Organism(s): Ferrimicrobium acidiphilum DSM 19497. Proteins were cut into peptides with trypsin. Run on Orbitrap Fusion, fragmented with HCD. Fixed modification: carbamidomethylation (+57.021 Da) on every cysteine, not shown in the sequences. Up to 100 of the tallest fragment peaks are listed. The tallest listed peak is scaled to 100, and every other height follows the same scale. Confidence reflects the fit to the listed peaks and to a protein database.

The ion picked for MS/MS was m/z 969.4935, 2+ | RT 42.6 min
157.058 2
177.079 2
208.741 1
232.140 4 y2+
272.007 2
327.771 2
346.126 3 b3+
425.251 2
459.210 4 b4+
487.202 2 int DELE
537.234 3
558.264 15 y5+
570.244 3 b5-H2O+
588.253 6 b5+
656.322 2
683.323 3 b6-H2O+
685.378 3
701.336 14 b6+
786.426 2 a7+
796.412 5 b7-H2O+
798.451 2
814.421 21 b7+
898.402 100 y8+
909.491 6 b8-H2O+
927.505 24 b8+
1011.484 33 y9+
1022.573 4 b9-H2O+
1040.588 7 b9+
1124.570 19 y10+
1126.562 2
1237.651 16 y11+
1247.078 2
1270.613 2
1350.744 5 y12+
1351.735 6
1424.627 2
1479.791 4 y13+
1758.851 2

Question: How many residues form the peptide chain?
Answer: 17 amino acid residues.

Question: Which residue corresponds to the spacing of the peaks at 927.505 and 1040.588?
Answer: A residue mass of 113.084, that of leucine or isoleucine (L/I), matches the observed gap of 113.083.

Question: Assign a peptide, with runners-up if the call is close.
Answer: TDELEILLLPQDPNDGR
ID confidence: confident
Other contenders: n/a